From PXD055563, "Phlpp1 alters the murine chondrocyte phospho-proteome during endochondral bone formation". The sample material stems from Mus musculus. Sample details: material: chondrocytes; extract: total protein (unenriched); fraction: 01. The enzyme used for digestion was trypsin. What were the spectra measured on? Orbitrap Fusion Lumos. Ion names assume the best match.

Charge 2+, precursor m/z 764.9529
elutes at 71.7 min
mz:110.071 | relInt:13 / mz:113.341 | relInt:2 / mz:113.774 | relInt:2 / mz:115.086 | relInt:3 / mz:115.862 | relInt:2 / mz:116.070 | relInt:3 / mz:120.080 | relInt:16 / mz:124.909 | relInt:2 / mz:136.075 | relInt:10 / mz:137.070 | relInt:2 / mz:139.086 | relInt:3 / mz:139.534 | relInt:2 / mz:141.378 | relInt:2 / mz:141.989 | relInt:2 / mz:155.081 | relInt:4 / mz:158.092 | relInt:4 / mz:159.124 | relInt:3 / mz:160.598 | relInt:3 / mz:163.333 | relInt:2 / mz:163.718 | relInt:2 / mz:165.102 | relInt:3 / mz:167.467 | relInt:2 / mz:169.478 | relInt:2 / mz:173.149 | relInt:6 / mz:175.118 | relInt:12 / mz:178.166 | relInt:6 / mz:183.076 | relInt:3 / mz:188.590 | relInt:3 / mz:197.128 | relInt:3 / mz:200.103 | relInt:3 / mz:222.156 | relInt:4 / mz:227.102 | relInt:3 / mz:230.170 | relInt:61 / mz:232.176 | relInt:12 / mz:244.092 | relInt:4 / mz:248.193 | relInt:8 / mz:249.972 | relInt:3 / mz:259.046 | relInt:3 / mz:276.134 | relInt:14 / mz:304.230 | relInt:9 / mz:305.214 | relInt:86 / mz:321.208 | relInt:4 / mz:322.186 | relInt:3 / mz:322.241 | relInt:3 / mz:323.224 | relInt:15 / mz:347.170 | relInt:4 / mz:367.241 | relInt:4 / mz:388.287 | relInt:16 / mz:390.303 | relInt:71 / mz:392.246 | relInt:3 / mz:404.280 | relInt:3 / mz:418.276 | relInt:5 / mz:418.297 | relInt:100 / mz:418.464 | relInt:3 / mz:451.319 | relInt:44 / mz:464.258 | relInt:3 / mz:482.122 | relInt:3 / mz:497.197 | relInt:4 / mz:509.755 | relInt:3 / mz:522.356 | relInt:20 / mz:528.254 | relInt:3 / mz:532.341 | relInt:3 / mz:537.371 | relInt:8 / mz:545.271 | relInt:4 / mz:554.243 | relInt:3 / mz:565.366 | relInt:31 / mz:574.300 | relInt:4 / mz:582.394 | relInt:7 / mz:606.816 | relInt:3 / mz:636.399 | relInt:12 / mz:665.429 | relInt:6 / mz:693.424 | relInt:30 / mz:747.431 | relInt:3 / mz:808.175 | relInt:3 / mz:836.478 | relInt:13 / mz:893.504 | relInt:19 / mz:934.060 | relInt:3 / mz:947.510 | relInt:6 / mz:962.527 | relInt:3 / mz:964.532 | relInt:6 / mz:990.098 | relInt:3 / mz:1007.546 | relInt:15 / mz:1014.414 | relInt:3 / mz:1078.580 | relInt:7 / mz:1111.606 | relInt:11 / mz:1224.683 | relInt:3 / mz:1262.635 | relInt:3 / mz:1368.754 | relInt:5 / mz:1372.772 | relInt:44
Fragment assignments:
F immonium: 120.080
int. QA: 200.103
int. EN: 244.092
int. FQ: 276.134
tag ion: 305.214
int. FQA: 347.170
a1: 390.303
b1: 418.297
y1: 451.319
y2: 522.356
a2: 537.371
b2: 565.366
y3: 636.399
a3: 665.429
b3: 693.424
b4-NH3: 747.431
y5: 836.478
b5: 893.504
y6-NH3: 947.510
y6: 964.532
b6: 1007.546
b7: 1078.580
y7: 1111.606
Assignment: [TMTpro]-IFQAENAK[TMTpro], firm, 99%
PTMs: a TMTpro tag on the N-terminus and a TMTpro tag on K8 | Molecular formula: C57[13C]14H115N13[15N]4O19 | Calculated mass: 1527.8906 Da | Precursor mass error: +0.4 ppm | Share of listed intensity explained: 58% | Cleavages seen: 6 of 7 | Species: Mus musculus | Precursor neutral mass: 1527.891 Da | Stretches of unproven order: A4-E5